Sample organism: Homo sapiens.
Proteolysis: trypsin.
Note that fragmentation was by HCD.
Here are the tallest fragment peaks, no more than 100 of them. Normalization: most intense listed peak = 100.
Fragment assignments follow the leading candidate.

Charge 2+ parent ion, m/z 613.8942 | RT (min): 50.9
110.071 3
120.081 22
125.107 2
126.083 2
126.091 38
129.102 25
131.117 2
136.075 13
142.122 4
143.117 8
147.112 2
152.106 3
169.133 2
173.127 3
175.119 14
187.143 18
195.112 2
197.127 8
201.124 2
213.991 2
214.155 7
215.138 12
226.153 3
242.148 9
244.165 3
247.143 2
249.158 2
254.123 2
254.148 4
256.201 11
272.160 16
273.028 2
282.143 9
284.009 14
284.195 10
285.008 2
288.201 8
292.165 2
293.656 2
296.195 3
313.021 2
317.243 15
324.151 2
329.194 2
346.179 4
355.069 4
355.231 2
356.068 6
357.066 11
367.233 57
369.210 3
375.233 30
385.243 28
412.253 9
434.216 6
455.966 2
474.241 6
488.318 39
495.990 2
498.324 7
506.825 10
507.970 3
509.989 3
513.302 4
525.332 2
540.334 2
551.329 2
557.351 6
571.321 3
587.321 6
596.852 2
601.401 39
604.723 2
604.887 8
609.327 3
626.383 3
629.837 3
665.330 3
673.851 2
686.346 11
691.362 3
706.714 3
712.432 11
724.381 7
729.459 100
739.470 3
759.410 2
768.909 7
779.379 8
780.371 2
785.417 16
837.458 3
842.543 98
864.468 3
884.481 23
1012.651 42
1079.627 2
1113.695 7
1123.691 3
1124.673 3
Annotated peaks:
175.119  y1+
288.201  y2+
375.233  y3+
488.318  y4+
601.401  y5+
729.459  y6+
842.543  y7+
1012.651  y8+
506.825  y8++
1113.695  y9+
557.351  y9++
215.138  b2+
385.243  b3+
498.324  b4+
626.383  b5+
739.470  b6+
712.432  y6-NH3+
197.127  b2-H2O+
367.233  b3-H2O+
187.143  a2+
604.887  precursor-H2O++
173.127  internal LS-CO
201.124  internal LS
214.155  internal LQ-CO
242.148  internal LQ
244.165  internal TK[Acetyl]-CO
254.148  internal TK[Acetyl]-H2O
256.201  internal K[Acetyl]L-CO
272.160  internal TK[Acetyl]
284.195  internal K[Acetyl]L
355.231  internal LQI
412.253  internal K[Acetyl]LQ
513.302  internal TK[Acetyl]LQ
126.091  immonium K(ac)-NH3
143.117  immonium K(ac)
Best match: LTK[Acetyl]LQILSLR
Match probability: 0.99
Molecular formula: C56H103N15O15
Monoisotopic mass: 1225.7758 Da
Matched intensity: 67%
Organism: Homo sapiens